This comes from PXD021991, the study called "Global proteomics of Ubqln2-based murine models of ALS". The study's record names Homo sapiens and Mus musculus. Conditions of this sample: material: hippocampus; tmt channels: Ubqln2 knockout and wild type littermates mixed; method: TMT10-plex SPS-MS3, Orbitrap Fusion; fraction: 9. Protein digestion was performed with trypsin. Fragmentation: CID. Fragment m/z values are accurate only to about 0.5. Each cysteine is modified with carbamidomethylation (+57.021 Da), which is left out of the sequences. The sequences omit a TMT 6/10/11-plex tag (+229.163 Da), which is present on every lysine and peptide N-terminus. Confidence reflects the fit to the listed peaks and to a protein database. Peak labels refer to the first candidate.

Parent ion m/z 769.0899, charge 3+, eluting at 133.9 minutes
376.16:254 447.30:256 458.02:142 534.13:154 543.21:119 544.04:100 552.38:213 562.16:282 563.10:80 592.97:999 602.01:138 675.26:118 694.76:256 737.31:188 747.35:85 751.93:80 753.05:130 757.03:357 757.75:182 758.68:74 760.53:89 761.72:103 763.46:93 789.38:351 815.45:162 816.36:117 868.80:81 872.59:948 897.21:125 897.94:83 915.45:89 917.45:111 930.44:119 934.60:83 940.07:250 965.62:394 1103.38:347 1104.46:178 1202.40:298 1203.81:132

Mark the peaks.
y(1): 376.16
y(2): 447.30
y(3): 562.16
y(4): 675.26
y(5): 789.38
y(6): 917.45
b(11)²⁺: 694.76
b(14)²⁺: 872.59
b(16)²⁺: 965.62
b(9)²⁺ or y(7)²⁺: 552.38
b(10)-H2O²⁺ or y(8)-H2O²⁺: 592.97
y(8)²⁺ or b(10)²⁺: 602.01
y(7) or b(9): 1103.38
y(8) or b(10): 1202.40
y(3) iso1: 563.10

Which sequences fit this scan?
QTSGLQASTVWQNLDAK
How sure: secure, 99%

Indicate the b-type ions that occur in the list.
b11, b14 and b16.

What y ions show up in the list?
y1, y2, y3, y4, y5 and y6.